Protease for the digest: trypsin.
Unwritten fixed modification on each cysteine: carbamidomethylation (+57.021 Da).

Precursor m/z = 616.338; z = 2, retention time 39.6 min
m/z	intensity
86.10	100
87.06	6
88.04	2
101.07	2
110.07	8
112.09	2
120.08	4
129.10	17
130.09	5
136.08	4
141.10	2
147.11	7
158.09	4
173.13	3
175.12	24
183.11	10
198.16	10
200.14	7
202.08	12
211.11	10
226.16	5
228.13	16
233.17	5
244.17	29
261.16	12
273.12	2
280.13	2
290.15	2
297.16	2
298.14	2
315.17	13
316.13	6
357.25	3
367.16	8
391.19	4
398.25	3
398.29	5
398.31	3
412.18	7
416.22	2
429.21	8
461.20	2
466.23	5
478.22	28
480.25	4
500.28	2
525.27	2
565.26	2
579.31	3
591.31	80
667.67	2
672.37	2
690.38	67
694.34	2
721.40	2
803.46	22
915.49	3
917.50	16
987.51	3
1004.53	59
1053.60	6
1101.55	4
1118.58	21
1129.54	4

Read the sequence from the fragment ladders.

A precursor at m/z 616.338 with charge 2+ means a neutral mass of 1230.661 Da.

y series, read from the C-terminus, beginning at water plus a proton (19.018):
y1 175.12: +156.10 = R
y2 290.15: +115.03 = D
y3 391.19: +101.04 = T
y4 478.22: +87.03 = S
y5 591.31: +113.09 = L/I
y6 690.38: +99.07 = V
y7 803.46: +113.08 = L/I
y8 917.50: +114.04 = N
y9 1004.53: +87.03 = S
y10 1118.58: +114.05 = N
From: last y ion; to: whole peptide (MH+); difference: 113.09 = L/I

b series, N-terminal end first, starting from the mass of a proton (1.007):
b2 228.13: +227.12 = a gap that fits A + R, or L/I + N, or Q + V (order open)
b3 315.17: +87.04 = S
b4 429.21: +114.04 = N

Matched peptide: INSNLVLSTDR. Calculated mass: 1230.657 Da. Telling L from I takes more than these masses.

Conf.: firm
Ion assignments:
  175.12 y1
  290.15 y2
  391.19 y3
  478.22 y4
  591.31 y5
  690.38 y6
  803.46 y7
  917.50 y8
  1004.53 y9
  1118.58 y10
  228.13 b2
  315.17 b3
  429.21 b4
  158.09 y1-NH3
  273.12 y2-NH3
  461.20 y4-NH3
  672.37 y6-H2O
  987.51 y9-NH3
  1101.55 y10-NH3
  211.11 b2-NH3
  297.16 b3-H2O
  298.14 b3-NH3
  412.18 b4-NH3
  525.27 b5-NH3
  200.14 a2
  202.08 internal-NS
  316.13 internal-NSN
  86.10 imm. L/I
  87.06 imm. N
  88.04 imm. D
  112.09 imm. R-NH3